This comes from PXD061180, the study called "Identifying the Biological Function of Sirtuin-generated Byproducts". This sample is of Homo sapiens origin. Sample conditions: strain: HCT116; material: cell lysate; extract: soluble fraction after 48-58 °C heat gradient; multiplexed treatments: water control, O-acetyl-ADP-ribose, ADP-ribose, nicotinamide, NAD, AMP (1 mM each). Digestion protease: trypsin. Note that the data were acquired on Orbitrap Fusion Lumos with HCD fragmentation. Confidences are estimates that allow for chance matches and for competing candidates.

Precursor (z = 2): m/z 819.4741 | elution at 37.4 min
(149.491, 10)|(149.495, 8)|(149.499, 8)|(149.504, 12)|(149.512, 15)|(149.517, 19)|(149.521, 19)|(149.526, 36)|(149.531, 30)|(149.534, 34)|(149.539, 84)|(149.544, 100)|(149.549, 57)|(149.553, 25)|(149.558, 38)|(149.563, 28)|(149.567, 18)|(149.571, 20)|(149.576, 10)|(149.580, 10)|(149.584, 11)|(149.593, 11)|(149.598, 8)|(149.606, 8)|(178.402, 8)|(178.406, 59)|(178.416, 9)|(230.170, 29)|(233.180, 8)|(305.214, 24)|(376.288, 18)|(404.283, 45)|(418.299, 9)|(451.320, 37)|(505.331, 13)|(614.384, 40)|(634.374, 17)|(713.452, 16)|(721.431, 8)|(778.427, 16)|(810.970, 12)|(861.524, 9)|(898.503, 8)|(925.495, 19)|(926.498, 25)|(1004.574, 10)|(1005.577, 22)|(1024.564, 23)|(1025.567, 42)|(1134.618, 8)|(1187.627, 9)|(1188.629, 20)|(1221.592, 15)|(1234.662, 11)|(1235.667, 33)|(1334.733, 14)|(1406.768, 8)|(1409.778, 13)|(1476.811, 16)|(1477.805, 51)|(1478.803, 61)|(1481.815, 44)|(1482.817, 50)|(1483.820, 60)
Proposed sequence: (tmtpro)-VTEGSFVYK(tmtpro)
Chance of being right: 99%
Molecular formula: C64[13C]14H122N12[15N]4O21; Monoisotopic mass: 1636.9322 Da; Precursor error: +0.9 ppm; Intensity explained: 19%; Cleavages seen: 7 of 8
Labelled peaks:
| m/z | ion |
|---|---|
| 305.214 | tag ion |
| 376.288 | a1 |
| 404.283 | b1 |
| 451.320 | y1 |
| 505.331 | b2 |
| 614.384 | y2 |
| 634.374 | b3 |
| 713.452 | y3 |
| 778.427 | b5 |
| 925.495 | b6 |
| 1004.574 | y6 |
| 1024.564 | b7 |
| 1187.627 | b8 |
| 1234.662 | y8 |